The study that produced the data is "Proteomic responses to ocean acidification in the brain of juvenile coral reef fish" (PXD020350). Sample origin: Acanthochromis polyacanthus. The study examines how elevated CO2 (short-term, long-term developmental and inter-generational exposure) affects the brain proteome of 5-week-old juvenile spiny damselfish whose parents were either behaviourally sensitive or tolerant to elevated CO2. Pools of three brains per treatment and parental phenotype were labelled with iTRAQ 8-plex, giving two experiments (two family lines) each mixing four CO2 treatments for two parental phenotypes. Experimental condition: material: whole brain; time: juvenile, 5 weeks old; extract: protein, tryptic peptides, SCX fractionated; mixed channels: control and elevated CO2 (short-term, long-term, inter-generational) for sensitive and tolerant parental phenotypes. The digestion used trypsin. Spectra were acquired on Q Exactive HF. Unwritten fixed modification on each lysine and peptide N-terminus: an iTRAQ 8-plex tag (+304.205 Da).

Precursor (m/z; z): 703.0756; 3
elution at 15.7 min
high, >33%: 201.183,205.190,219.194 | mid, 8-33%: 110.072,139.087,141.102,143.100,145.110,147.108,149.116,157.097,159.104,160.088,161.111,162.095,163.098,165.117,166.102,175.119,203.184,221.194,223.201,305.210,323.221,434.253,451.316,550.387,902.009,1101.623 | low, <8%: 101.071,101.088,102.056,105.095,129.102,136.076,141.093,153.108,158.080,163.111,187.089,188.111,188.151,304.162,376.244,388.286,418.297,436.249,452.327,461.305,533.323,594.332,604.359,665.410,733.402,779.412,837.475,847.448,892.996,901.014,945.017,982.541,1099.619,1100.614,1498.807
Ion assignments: E immonium = 102.056 | Y immonium = 136.076 | cleaved tag = 305.210 | b1 = 434.253 | y1 = 451.316 | b2 = 533.323 | y2 = 550.387 | b3 = 604.359 | y3 = 665.410 | b4 = 733.402 | b8^2 = 779.412 | y9^2 = 837.475 | b5 = 847.448
Best hit: EVAENYKDVK
Match probability: 90%
PTMs: only the fixed ones; Precursor mass error: -1.9 ppm; Bonds covered: 8 of 9; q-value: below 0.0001; Taxon: Acanthochromis polyacanthus; Neutral mass: 2106.205 Da